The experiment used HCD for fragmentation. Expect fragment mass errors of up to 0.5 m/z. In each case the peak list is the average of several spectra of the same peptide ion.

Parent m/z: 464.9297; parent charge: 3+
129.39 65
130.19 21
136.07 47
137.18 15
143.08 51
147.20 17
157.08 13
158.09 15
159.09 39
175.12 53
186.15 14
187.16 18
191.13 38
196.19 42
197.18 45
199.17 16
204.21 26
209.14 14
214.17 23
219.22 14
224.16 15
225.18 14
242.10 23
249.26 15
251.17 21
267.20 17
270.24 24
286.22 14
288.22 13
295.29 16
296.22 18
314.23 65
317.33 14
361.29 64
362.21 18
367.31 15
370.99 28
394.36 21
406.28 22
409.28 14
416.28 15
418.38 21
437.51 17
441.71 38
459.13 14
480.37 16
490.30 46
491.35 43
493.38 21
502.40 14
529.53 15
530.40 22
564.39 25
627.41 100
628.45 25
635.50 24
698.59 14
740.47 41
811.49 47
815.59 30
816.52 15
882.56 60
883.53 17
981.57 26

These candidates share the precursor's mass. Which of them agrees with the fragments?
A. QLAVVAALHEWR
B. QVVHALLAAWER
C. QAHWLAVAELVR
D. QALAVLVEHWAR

Which one? A, QLAVVAALHEWR.

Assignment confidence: very high, 99%
What each peak is:
627.41 y4
314.23 y4^2
361.29 y2
882.56 y7
175.12 y1
811.49 y6
490.30 y3
740.47 y5
159.09 W immonium
441.71 y7^2
370.99 y5^2
981.57 y8
564.39 b6-H2O
628.45 y4+i
635.50 b7-H2O
214.17 a2
406.28 y6^2
394.36 b4-H2O
493.38 b5-H2O
296.22 b3-NH3
362.21 y2+i
883.53 y7+i
295.29 b3-H2O or y7^3
224.16 b2-H2O
459.13 parent-H2O^3